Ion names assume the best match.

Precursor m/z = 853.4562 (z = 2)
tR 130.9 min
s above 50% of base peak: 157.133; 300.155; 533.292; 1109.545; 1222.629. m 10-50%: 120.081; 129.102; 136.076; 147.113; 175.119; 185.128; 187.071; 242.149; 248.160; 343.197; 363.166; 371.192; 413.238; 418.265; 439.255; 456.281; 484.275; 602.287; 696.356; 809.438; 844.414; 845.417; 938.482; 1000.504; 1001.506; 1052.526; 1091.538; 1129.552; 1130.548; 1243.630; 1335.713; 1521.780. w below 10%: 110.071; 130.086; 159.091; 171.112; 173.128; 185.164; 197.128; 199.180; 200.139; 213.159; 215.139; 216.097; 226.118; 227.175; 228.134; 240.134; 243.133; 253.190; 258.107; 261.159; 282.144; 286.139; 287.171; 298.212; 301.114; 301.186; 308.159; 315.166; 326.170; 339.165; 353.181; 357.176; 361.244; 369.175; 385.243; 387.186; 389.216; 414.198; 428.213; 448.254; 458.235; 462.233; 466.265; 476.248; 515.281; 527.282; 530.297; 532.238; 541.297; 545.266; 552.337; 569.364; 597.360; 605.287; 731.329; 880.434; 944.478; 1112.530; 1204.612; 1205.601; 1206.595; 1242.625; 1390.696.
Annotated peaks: 147.113 y1 +K | 248.160 y2 +T | 361.244 y3 +L | 418.265 y4 +G | 533.292 y5 +N(+0.98) | 696.356 y6 +Y | 809.438 y7 +L | 938.482 y8 +E | 1052.526 y9 +N | 1109.545 y10 +G | 1222.629 y11 +L | 1335.713 y12 +L | 1521.780 y14 +GE | 185.128 b2 +AI | 242.149 b3 +G | 371.192 b4 +E | 484.275 b5 +L | 597.360 b6 +L | 129.102 y1-H2O | 130.086 y1-NH3 | 515.281 y5-H2O | 1091.538 y10-H2O | 1204.612 y11-H2O | 1205.601 y11-NH3 | 353.181 b4-H2O | 466.265 b5-H2O | 880.434 b9-NH3 | 157.133 a2 | 343.197 a4 | 456.281 a5 | 569.364 a6 | 171.112 internal IG | 187.071 internal GE | 197.128 internal LT-H2O | 199.180 internal LL-CO | 215.139 internal LT | 227.175 internal LL | 243.133 internal EL | 282.144 internal IGE-H2O | 286.139 internal N(+0.98)GL | 300.155 internal IGE | 301.114 internal GNE | 339.165 internal NEL-H2O | 357.176 internal NEL | 387.186 internal N(+0.98)GLT | 413.238 internal IGEL | 414.198 internal LGNE | 136.076 imm(Y)
Best hit: AIGELLGNELYN(+0.98)GLTK (0.99)
Modified residues: deamidation on N12 | Molecular formula: C76H124N18O26 | Share of listed intensity explained: 68% | Cleavages seen: 14 of 15 | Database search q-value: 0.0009 | Measured neutral mass: 1704.898 Da | Residues the ladder does not order: A1-I2

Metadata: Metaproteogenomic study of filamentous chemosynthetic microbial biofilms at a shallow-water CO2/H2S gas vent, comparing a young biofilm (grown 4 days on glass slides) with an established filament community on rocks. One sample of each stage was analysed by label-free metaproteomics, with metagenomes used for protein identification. Sample conditions: organism: microbial mat metagenome (Epsilon- and Gammaproteobacteria); material: filamentous microbial biofilm; setting: shallow-water marine gas vent, about 3 m depth; extract: total protein, Laemmli buffer and urea, in-gel trypsin digest; method: label-free nanoLC-MS/MS, C18, Q Exactive HF, data-dependent acquisition. Proteolytic enzyme: trypsin.